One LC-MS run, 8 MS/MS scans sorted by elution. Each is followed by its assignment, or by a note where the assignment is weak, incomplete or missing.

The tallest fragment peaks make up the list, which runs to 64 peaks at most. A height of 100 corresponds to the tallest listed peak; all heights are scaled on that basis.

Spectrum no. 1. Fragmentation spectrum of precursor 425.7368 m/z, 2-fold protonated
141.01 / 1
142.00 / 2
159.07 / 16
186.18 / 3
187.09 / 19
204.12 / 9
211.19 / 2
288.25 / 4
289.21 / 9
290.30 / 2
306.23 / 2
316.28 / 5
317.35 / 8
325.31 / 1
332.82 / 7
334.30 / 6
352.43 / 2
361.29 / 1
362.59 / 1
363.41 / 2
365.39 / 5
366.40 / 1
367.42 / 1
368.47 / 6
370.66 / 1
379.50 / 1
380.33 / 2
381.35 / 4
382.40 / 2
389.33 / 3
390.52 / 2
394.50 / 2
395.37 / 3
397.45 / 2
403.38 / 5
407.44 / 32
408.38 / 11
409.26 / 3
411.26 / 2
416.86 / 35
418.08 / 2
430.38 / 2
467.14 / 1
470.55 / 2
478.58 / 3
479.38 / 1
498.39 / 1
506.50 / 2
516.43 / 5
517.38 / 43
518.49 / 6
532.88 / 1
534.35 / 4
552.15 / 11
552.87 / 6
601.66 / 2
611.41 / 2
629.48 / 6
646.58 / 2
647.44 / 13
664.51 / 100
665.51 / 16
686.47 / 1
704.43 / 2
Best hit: N(deam)AFSLLGK - confident
Calculated monoisotopic mass: 849.4596 Da; Precursor error: -0.7 ppm
Annotation:
141.01 / 1 unassigned
142.00 / 2 unassigned
159.07 / 16 a2
186.18 / 3 y2-H2O
187.09 / 19 b2
204.12 / 9 y2
211.19 / 2 unassigned
288.25 / 4 unassigned
289.21 / 9 unassigned
290.30 / 2 unassigned
306.23 / 2 unassigned
316.28 / 5 b3-H2O
317.35 / 8 y3
325.31 / 1 unassigned
332.82 / 7 y6++
334.30 / 6 b3
352.43 / 2 unassigned
361.29 / 1 unassigned
362.59 / 1 unassigned
363.41 / 2 unassigned
365.39 / 5 unassigned
366.40 / 1 unassigned
367.42 / 1 unassigned
368.47 / 6 unassigned
370.66 / 1 unassigned
379.50 / 1 unassigned
380.33 / 2 unassigned
381.35 / 4 unassigned
382.40 / 2 unassigned
389.33 / 3 unassigned
390.52 / 2 unassigned
394.50 / 2 unassigned
395.37 / 3 unassigned
397.45 / 2 unassigned
403.38 / 5 unassigned
407.44 / 32 unassigned
408.38 / 11 unassigned
409.26 / 3 unassigned
411.26 / 2 unassigned
416.86 / 35 parent-H2O++
418.08 / 2 unassigned
430.38 / 2 unassigned
467.14 / 1 unassigned
470.55 / 2 unassigned
478.58 / 3 unassigned
479.38 / 1 unassigned
498.39 / 1 unassigned
506.50 / 2 unassigned
516.43 / 5 b5-H2O
517.38 / 43 y5
518.49 / 6 y5 13C
532.88 / 1 unassigned
534.35 / 4 b5
552.15 / 11 unassigned
552.87 / 6 unassigned
601.66 / 2 unassigned
611.41 / 2 unassigned
629.48 / 6 b6-H2O
646.58 / 2 y6-H2O
647.44 / 13 b6
664.51 / 100 y6
665.51 / 16 y6 13C
686.47 / 1 unassigned
704.43 / 2 unassigned

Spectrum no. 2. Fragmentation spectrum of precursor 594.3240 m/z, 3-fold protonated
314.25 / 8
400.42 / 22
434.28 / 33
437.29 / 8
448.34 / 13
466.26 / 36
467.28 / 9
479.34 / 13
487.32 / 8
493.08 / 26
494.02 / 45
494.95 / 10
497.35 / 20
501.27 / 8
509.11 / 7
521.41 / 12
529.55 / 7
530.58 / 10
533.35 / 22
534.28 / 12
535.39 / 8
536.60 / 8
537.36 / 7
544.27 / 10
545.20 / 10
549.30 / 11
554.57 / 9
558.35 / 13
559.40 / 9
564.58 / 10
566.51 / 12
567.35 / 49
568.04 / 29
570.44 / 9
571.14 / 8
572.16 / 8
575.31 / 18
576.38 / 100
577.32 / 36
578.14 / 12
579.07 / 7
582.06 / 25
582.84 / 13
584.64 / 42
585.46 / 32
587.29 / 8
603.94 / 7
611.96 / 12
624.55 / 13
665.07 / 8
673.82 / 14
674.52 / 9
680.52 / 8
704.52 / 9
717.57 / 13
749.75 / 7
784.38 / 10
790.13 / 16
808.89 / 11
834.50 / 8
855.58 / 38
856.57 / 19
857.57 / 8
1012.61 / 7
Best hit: NSTAALYLDGQLVSTVK at M+1 - leaning
Annotation:
314.25 / 8 unassigned
400.42 / 22 unassigned
434.28 / 33 y4
437.29 / 8 unassigned
448.34 / 13 unassigned
466.26 / 36 b9-H2O++
467.28 / 9 unassigned
479.34 / 13 unassigned
487.32 / 8 unassigned
493.08 / 26 unassigned
494.02 / 45 unassigned
494.95 / 10 unassigned
497.35 / 20 unassigned
501.27 / 8 unassigned
509.11 / 7 unassigned
521.41 / 12 unassigned
529.55 / 7 unassigned
530.58 / 10 y10++
533.35 / 22 y5
534.28 / 12 unassigned
535.39 / 8 unassigned
536.60 / 8 unassigned
537.36 / 7 unassigned
544.27 / 10 unassigned
545.20 / 10 unassigned
549.30 / 11 unassigned
554.57 / 9 unassigned
558.35 / 13 b6
559.40 / 9 unassigned
564.58 / 10 unassigned
566.51 / 12 unassigned
567.35 / 49 unassigned
568.04 / 29 b11++
570.44 / 9 unassigned
571.14 / 8 unassigned
572.16 / 8 unassigned
575.31 / 18 unassigned
576.38 / 100 unassigned
577.32 / 36 unassigned
578.14 / 12 unassigned
579.07 / 7 unassigned
582.06 / 25 unassigned
582.84 / 13 unassigned
584.64 / 42 unassigned
585.46 / 32 unassigned
587.29 / 8 unassigned
603.94 / 7 unassigned
611.96 / 12 y11++
624.55 / 13 b12++
665.07 / 8 b13-H2O++
673.82 / 14 b13++
674.52 / 9 unassigned
680.52 / 8 unassigned
704.52 / 9 unassigned
717.57 / 13 b14++
749.75 / 7 unassigned
784.38 / 10 unassigned
790.13 / 16 y15++
808.89 / 11 unassigned
834.50 / 8 b8
855.58 / 38 unassigned
856.57 / 19 unassigned
857.57 / 8 unassigned
1012.61 / 7 unassigned

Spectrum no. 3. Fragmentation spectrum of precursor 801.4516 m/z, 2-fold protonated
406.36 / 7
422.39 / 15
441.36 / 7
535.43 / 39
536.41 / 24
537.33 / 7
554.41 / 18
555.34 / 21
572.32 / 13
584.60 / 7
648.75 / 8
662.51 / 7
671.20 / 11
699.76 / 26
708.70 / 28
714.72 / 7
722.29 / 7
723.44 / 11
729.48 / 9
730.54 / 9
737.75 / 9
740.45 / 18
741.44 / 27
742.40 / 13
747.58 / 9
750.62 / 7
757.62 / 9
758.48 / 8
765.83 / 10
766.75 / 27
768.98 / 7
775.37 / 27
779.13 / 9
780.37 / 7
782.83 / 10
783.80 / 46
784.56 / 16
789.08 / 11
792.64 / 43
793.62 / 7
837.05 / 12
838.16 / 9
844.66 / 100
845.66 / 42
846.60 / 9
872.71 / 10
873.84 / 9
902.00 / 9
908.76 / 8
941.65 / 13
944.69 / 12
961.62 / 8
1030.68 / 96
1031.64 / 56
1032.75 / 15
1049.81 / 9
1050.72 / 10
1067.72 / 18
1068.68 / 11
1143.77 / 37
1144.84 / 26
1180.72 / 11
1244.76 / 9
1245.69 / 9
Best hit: SVGNTIE(cam)PVILFQK - fairly confident
Calculated monoisotopic mass: 1600.8825 Da; Precursor error: +3.9 ppm
Annotation:
406.36 / 7 unassigned
422.39 / 15 y3
441.36 / 7 b5-H2O
535.43 / 39 y4
536.41 / 24 unassigned
537.33 / 7 unassigned
554.41 / 18 b6-H2O
555.34 / 21 b6-NH3
572.32 / 13 b6
584.60 / 7 unassigned
648.75 / 8 unassigned
662.51 / 7 unassigned
671.20 / 11 unassigned
699.76 / 26 unassigned
708.70 / 28 y12++
714.72 / 7 unassigned
722.29 / 7 unassigned
723.44 / 11 unassigned
729.48 / 9 y6-H2O
730.54 / 9 unassigned
737.75 / 9 unassigned
740.45 / 18 b7-H2O
741.44 / 27 b7-NH3
742.40 / 13 b7-NH3 13C
747.58 / 9 y6
750.62 / 7 unassigned
757.62 / 9 unassigned
758.48 / 8 unassigned
765.83 / 10 unassigned
766.75 / 27 unassigned
768.98 / 7 unassigned
775.37 / 27 unassigned
779.13 / 9 unassigned
780.37 / 7 unassigned
782.83 / 10 unassigned
783.80 / 46 unassigned
784.56 / 16 unassigned
789.08 / 11 unassigned
792.64 / 43 parent-H2O++
793.62 / 7 unassigned
837.05 / 12 unassigned
838.16 / 9 unassigned
844.66 / 100 y7
845.66 / 42 y7 13C
846.60 / 9 unassigned
872.71 / 10 unassigned
873.84 / 9 unassigned
902.00 / 9 unassigned
908.76 / 8 unassigned
941.65 / 13 unassigned
944.69 / 12 unassigned
961.62 / 8 unassigned
1030.68 / 96 y8
1031.64 / 56 y8 13C
1032.75 / 15 unassigned
1049.81 / 9 unassigned
1050.72 / 10 b10-NH3
1067.72 / 18 b10
1068.68 / 11 b10 13C
1143.77 / 37 y9
1144.84 / 26 y9 13C
1180.72 / 11 b11
1244.76 / 9 y10
1245.69 / 9 y10 13C

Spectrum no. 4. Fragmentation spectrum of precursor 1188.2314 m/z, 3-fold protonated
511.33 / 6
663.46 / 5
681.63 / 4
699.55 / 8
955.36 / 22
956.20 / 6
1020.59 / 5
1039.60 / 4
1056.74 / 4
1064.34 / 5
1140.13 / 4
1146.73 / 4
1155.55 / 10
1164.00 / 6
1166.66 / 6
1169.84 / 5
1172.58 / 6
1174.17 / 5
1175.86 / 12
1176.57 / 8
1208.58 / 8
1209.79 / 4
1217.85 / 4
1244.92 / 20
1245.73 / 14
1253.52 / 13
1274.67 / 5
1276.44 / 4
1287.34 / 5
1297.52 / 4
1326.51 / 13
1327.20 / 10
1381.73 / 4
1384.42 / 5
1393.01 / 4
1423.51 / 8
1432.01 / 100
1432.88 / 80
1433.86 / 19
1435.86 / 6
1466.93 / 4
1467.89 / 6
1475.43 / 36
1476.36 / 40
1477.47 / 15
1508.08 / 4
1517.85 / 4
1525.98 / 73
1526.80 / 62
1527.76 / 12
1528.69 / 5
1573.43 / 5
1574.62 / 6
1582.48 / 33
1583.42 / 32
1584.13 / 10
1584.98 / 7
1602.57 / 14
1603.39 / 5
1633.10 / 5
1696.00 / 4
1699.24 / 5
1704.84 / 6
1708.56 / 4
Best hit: GPSGVITSPN(deam)YPVQYEDNAHC(cam)VWVITTTDPDK at M+1 - doubtful; alternatively GPSGVITSPNYPVQYEDN(deam)AHC(cam)VWVITTTDPDK at M+1 - doubtful; alternatively GPSGVITSPNYPVQ(deam)YEDNAHC(cam)VWVITTTDPDK at M+1 - doubtful; alternatively GPSGVITSPNYPVQYEDNAHC(cam)VWVITTTDPDK at M+2 - doubtful
Either deamidation, or the instrument picked a heavier isotope.
Annotation (top candidate):
511.33 / 6 b6
663.46 / 5 unassigned
681.63 / 4 unassigned
699.55 / 8 b8
955.36 / 22 y24+++
956.20 / 6 unassigned
1020.59 / 5 unassigned
1039.60 / 4 unassigned
1056.74 / 4 unassigned
1064.34 / 5 unassigned
1140.13 / 4 unassigned
1146.73 / 4 y19++
1155.55 / 10 unassigned
1164.00 / 6 unassigned
1166.66 / 6 unassigned
1169.84 / 5 unassigned
1172.58 / 6 unassigned
1174.17 / 5 unassigned
1175.86 / 12 y10
1176.57 / 8 unassigned
1208.58 / 8 unassigned
1209.79 / 4 unassigned
1217.85 / 4 unassigned
1244.92 / 20 y21++
1245.73 / 14 unassigned
1253.52 / 13 b13-NH3
1274.67 / 5 y11
1276.44 / 4 unassigned
1287.34 / 5 b23++
1297.52 / 4 unassigned
1326.51 / 13 y22++
1327.20 / 10 unassigned
1381.73 / 4 b14-NH3
1384.42 / 5 unassigned
1393.01 / 4 unassigned
1423.51 / 8 unassigned
1432.01 / 100 y24++
1432.88 / 80 unassigned
1433.86 / 19 unassigned
1435.86 / 6 unassigned
1466.93 / 4 unassigned
1467.89 / 6 unassigned
1475.43 / 36 y25++
1476.36 / 40 unassigned
1477.47 / 15 unassigned
1508.08 / 4 unassigned
1517.85 / 4 unassigned
1525.98 / 73 y26++
1526.80 / 62 unassigned
1527.76 / 12 unassigned
1528.69 / 5 unassigned
1573.43 / 5 unassigned
1574.62 / 6 unassigned
1582.48 / 33 y27++
1583.42 / 32 unassigned
1584.13 / 10 unassigned
1584.98 / 7 unassigned
1602.57 / 14 b29++
1603.39 / 5 unassigned
1633.10 / 5 unassigned
1696.00 / 4 unassigned
1699.24 / 5 unassigned
1704.84 / 6 unassigned
1708.56 / 4 b31++

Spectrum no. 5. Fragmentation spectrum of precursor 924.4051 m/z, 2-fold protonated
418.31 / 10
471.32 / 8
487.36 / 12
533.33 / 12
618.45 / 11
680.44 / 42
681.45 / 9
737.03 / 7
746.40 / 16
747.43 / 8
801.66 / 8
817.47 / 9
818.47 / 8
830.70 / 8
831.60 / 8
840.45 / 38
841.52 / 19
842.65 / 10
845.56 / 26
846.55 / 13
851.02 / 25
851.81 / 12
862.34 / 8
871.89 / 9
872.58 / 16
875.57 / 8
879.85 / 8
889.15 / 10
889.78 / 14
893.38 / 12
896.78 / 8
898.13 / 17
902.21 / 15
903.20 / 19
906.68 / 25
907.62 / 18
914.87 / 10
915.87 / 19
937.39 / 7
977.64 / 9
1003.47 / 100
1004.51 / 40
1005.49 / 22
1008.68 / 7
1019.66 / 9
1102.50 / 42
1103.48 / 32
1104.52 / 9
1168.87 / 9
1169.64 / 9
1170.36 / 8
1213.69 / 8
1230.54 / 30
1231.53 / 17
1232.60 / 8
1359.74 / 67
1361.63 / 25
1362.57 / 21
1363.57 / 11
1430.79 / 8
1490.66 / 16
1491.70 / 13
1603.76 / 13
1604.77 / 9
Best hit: FPLEMQVYC(cam)FDAD(cam)R - leaning; alternatively FPLEMQVYC(cam)FD(cam)ADR - doubtful
The site of the modification is ambiguous.
Annotation (top candidate):
418.31 / 10 y3
471.32 / 8 unassigned
487.36 / 12 b4
533.33 / 12 y4
618.45 / 11 b5
680.44 / 42 y5
681.45 / 9 unassigned
737.03 / 7 y11-H2O++
746.40 / 16 b6
747.43 / 8 b6 13C
801.66 / 8 unassigned
817.47 / 9 a7
818.47 / 8 unassigned
830.70 / 8 unassigned
831.60 / 8 unassigned
840.45 / 38 y6
841.52 / 19 y6 13C
842.65 / 10 unassigned
845.56 / 26 b7
846.55 / 13 b7 13C
851.02 / 25 y13++
851.81 / 12 unassigned
862.34 / 8 unassigned
871.89 / 9 unassigned
872.58 / 16 unassigned
875.57 / 8 unassigned
879.85 / 8 unassigned
889.15 / 10 unassigned
889.78 / 14 unassigned
893.38 / 12 unassigned
896.78 / 8 unassigned
898.13 / 17 unassigned
902.21 / 15 unassigned
903.20 / 19 unassigned
906.68 / 25 unassigned
907.62 / 18 unassigned
914.87 / 10 unassigned
915.87 / 19 unassigned
937.39 / 7 unassigned
977.64 / 9 unassigned
1003.47 / 100 y7
1004.51 / 40 y7 13C
1005.49 / 22 unassigned
1008.68 / 7 b8
1019.66 / 9 unassigned
1102.50 / 42 y8
1103.48 / 32 y8 13C
1104.52 / 9 unassigned
1168.87 / 9 unassigned
1169.64 / 9 unassigned
1170.36 / 8 unassigned
1213.69 / 8 unassigned
1230.54 / 30 y9
1231.53 / 17 y9 13C
1232.60 / 8 unassigned
1359.74 / 67 unassigned
1361.63 / 25 y10
1362.57 / 21 y10 13C
1363.57 / 11 unassigned
1430.79 / 8 b11
1490.66 / 16 y11
1491.70 / 13 y11 13C
1603.76 / 13 y12
1604.77 / 9 y12 13C

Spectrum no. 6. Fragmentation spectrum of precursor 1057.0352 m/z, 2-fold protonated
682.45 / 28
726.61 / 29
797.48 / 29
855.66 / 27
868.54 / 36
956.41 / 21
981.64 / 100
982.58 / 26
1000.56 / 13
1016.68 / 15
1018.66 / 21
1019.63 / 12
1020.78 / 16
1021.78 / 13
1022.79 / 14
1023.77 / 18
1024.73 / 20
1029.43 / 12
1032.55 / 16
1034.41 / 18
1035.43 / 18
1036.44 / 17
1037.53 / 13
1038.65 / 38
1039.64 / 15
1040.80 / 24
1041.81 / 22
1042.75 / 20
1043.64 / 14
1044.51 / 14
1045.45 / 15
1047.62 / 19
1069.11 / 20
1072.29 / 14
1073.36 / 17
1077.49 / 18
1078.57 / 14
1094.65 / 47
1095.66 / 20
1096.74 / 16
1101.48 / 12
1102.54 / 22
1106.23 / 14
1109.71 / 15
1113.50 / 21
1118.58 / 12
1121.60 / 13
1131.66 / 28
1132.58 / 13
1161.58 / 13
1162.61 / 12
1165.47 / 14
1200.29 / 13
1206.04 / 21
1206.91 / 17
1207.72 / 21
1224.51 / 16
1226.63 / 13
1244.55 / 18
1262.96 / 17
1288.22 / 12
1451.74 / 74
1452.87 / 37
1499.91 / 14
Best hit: SLSDEEPFLILADQHEIR at M+1 - confident
Calculated monoisotopic mass: 2111.0535 Da
Annotation:
682.45 / 28 y5
726.61 / 29 y12++
797.48 / 29 y6
855.66 / 27 y14++
868.54 / 36 y7
956.41 / 21 unassigned
981.64 / 100 y8
982.58 / 26 y8 13C
1000.56 / 13 b9-H2O
1016.68 / 15 unassigned
1018.66 / 21 b9
1019.63 / 12 b9 13C
1020.78 / 16 unassigned
1021.78 / 13 unassigned
1022.79 / 14 unassigned
1023.77 / 18 unassigned
1024.73 / 20 unassigned
1029.43 / 12 unassigned
1032.55 / 16 unassigned
1034.41 / 18 unassigned
1035.43 / 18 unassigned
1036.44 / 17 unassigned
1037.53 / 13 unassigned
1038.65 / 38 unassigned
1039.64 / 15 unassigned
1040.80 / 24 unassigned
1041.81 / 22 unassigned
1042.75 / 20 unassigned
1043.64 / 14 unassigned
1044.51 / 14 unassigned
1045.45 / 15 unassigned
1047.62 / 19 parent-H2O++
1069.11 / 20 unassigned
1072.29 / 14 unassigned
1073.36 / 17 unassigned
1077.49 / 18 unassigned
1078.57 / 14 unassigned
1094.65 / 47 y9
1095.66 / 20 y9 13C
1096.74 / 16 unassigned
1101.48 / 12 unassigned
1102.54 / 22 unassigned
1106.23 / 14 unassigned
1109.71 / 15 unassigned
1113.50 / 21 unassigned
1118.58 / 12 unassigned
1121.60 / 13 unassigned
1131.66 / 28 b10
1132.58 / 13 b10 13C
1161.58 / 13 unassigned
1162.61 / 12 unassigned
1165.47 / 14 unassigned
1200.29 / 13 unassigned
1206.04 / 21 unassigned
1206.91 / 17 unassigned
1207.72 / 21 y10
1224.51 / 16 unassigned
1226.63 / 13 b11-H2O
1244.55 / 18 unassigned
1262.96 / 17 unassigned
1288.22 / 12 unassigned
1451.74 / 74 y12
1452.87 / 37 y12 13C
1499.91 / 14 unassigned

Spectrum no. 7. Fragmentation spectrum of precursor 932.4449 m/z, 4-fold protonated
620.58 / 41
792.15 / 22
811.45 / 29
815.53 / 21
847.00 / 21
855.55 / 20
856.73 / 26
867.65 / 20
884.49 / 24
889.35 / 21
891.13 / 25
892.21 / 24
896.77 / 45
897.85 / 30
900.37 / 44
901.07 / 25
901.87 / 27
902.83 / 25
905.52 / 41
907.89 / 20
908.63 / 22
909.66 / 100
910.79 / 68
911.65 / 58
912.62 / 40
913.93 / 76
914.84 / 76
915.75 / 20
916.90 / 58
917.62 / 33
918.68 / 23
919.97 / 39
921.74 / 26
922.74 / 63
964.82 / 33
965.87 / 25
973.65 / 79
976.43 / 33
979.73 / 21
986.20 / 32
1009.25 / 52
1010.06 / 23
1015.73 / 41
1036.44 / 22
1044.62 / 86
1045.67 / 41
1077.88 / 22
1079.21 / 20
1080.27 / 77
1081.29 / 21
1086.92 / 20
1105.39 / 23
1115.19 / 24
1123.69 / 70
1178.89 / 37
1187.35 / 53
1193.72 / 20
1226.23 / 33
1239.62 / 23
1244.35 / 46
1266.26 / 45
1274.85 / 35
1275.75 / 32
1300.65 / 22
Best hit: QQDVNWLGQGLIQSAAANTC(cam)TQGLEHDLDSVNSR at M+1 - fairly confident
Calculated monoisotopic mass: 3724.7500 Da
Annotation:
620.58 / 41 unassigned
792.15 / 22 y22+++
811.45 / 29 unassigned
815.53 / 21 unassigned
847.00 / 21 unassigned
855.55 / 20 unassigned
856.73 / 26 unassigned
867.65 / 20 unassigned
884.49 / 24 b7
889.35 / 21 unassigned
891.13 / 25 b17++
892.21 / 24 unassigned
896.77 / 45 unassigned
897.85 / 30 unassigned
900.37 / 44 unassigned
901.07 / 25 unassigned
901.87 / 27 unassigned
902.83 / 25 unassigned
905.52 / 41 y8
907.89 / 20 unassigned
908.63 / 22 unassigned
909.66 / 100 unassigned
910.79 / 68 unassigned
911.65 / 58 unassigned
912.62 / 40 unassigned
913.93 / 76 unassigned
914.84 / 76 unassigned
915.75 / 20 unassigned
916.90 / 58 unassigned
917.62 / 33 unassigned
918.68 / 23 unassigned
919.97 / 39 unassigned
921.74 / 26 unassigned
922.74 / 63 unassigned
964.82 / 33 unassigned
965.87 / 25 unassigned
973.65 / 79 y17++
976.43 / 33 unassigned
979.73 / 21 unassigned
986.20 / 32 unassigned
1009.25 / 52 y18++
1010.06 / 23 unassigned
1015.73 / 41 unassigned
1036.44 / 22 unassigned
1044.62 / 86 y19++
1045.67 / 41 unassigned
1077.88 / 22 unassigned
1079.21 / 20 unassigned
1080.27 / 77 y20++
1081.29 / 21 unassigned
1086.92 / 20 unassigned
1105.39 / 23 unassigned
1115.19 / 24 unassigned
1123.69 / 70 y21++
1178.89 / 37 unassigned
1187.35 / 53 y22++
1193.72 / 20 unassigned
1226.23 / 33 unassigned
1239.62 / 23 b11
1244.35 / 46 y23++
1266.26 / 45 unassigned
1274.85 / 35 unassigned
1275.75 / 32 unassigned
1300.65 / 22 y24++

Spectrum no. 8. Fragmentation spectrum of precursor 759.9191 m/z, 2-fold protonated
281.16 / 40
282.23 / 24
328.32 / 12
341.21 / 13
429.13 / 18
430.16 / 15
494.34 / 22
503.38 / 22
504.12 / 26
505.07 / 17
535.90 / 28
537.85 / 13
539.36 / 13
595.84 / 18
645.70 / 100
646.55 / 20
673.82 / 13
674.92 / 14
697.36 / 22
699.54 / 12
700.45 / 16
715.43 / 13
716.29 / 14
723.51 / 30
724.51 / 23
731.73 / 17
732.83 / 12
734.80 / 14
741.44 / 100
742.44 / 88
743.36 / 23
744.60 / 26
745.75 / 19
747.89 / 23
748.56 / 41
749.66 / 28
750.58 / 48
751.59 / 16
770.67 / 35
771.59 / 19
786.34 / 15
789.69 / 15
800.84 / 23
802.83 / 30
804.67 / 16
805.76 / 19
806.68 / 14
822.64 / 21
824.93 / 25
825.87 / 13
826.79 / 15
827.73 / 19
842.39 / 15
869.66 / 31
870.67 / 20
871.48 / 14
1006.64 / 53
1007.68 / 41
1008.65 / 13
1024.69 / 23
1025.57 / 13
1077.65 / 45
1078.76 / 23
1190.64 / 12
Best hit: LDVLAHVFESFLK at M+1 - confident
Calculated monoisotopic mass: 1516.8290 Da
Annotation:
281.16 / 40 unassigned
282.23 / 24 unassigned
328.32 / 12 b3
341.21 / 13 unassigned
429.13 / 18 unassigned
430.16 / 15 unassigned
494.34 / 22 y4 or b5-H2O
503.38 / 22 unassigned
504.12 / 26 unassigned
505.07 / 17 unassigned
535.90 / 28 unassigned
537.85 / 13 unassigned
539.36 / 13 y9++
595.84 / 18 unassigned
645.70 / 100 y11++
646.55 / 20 unassigned
673.82 / 13 unassigned
674.92 / 14 unassigned
697.36 / 22 unassigned
699.54 / 12 unassigned
700.45 / 16 unassigned
715.43 / 13 unassigned
716.29 / 14 unassigned
723.51 / 30 unassigned
724.51 / 23 unassigned
731.73 / 17 unassigned
732.83 / 12 unassigned
734.80 / 14 unassigned
741.44 / 100 unassigned
742.44 / 88 unassigned
743.36 / 23 unassigned
744.60 / 26 unassigned
745.75 / 19 unassigned
747.89 / 23 unassigned
748.56 / 41 b7
749.66 / 28 unassigned
750.58 / 48 parent-H2O++
751.59 / 16 unassigned
770.67 / 35 y6
771.59 / 19 y6 13C
786.34 / 15 unassigned
789.69 / 15 unassigned
800.84 / 23 unassigned
802.83 / 30 unassigned
804.67 / 16 unassigned
805.76 / 19 unassigned
806.68 / 14 unassigned
822.64 / 21 unassigned
824.93 / 25 unassigned
825.87 / 13 unassigned
826.79 / 15 unassigned
827.73 / 19 unassigned
842.39 / 15 unassigned
869.66 / 31 y7
870.67 / 20 y7 13C
871.48 / 14 unassigned
1006.64 / 53 y8
1007.68 / 41 y8 13C
1008.65 / 13 unassigned
1024.69 / 23 b9
1025.57 / 13 b9 13C
1077.65 / 45 y9
1078.76 / 23 y9 13C
1190.64 / 12 y10

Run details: Sample species: Mus musculus. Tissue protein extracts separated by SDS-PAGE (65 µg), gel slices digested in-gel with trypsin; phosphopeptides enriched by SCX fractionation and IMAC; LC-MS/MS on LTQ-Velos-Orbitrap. Experimental condition: run type: fraction series; material: brain; extract: whole proteome, in-gel tryptic digest; fraction: 1. Protease for the digest: trypsin. Fragmentation was done with CID. The fragment scans are low resolution (about ±0.5 m/z).